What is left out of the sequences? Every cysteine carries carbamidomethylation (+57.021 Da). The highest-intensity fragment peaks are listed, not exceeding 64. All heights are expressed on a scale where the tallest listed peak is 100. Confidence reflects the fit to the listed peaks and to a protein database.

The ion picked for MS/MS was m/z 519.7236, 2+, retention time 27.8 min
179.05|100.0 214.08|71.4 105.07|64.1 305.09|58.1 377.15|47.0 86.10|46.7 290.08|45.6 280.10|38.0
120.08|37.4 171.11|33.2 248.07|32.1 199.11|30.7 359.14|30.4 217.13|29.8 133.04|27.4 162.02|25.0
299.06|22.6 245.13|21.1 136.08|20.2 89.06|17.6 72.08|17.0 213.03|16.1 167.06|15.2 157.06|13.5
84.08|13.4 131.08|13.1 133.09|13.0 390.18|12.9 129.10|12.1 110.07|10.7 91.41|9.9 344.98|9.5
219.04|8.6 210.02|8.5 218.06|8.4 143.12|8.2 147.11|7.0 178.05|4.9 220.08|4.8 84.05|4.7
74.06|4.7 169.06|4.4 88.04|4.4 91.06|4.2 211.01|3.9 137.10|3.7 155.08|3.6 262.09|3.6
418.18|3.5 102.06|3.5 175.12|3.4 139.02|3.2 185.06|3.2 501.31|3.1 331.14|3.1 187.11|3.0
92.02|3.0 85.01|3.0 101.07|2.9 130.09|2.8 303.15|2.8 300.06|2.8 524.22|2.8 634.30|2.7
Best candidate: SCGIPFPTC (0.99)
Precursor error: +1.5 ppm
Matched intensity: 41%
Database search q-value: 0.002
Species: Glycine max
Measured neutral mass: 1037.433 Da
Residues whose order the peaks leave open: S1-C2
Fragment assignments:
179.05: y1+
305.09: b3+
377.15: y3+
86.10: imm(L/I)
280.10: y2+
120.08: imm(F)
248.07: b2+
359.14: y3-H2O+
133.04: imm(C(cam))
390.18: a4+
220.08: a2+
74.06: imm(T)
262.09: y2-H2O+
418.18: b4+
331.14: int CGI
524.22: y4+

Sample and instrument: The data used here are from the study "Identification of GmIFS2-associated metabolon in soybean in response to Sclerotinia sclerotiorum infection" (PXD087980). organism=Glycine max. Sample details: strain: Williams 82; material: stem; genotype: GmIFS2-YFP transgenic; treatment: Sclerotinia sclerotiorum infection; extract: anti-GFP co-immunoprecipitation. Digest: trypsin. Source instrument: Q Exactive.